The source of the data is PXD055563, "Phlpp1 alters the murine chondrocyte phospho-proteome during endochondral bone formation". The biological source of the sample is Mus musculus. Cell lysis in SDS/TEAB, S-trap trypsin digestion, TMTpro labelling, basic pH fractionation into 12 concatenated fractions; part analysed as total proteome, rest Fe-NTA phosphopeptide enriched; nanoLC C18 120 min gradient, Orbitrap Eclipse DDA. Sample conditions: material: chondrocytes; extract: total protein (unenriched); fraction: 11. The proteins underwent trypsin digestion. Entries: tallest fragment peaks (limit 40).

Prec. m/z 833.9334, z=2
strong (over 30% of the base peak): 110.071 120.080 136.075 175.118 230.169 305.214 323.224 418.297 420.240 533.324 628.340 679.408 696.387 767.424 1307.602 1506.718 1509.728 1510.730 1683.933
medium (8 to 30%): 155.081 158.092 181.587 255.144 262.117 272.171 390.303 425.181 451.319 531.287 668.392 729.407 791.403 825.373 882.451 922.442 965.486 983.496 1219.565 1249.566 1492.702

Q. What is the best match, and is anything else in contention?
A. (+304.21)-LFNYMYSTAPR [firm, 99%]

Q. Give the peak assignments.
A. F immonium at 120.080, Y immonium at 136.075, y1-NH3 at 158.092, y1 at 175.118, y2-NH3 at 255.144, y2 at 272.171, whole tag at 305.214, a1 at 390.303, b1 at 418.297, internal FNY at 425.181, y5 at 531.287, b3 at 679.408, y10 at 1249.566

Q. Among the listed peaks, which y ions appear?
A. y1, y2, y5 and y10.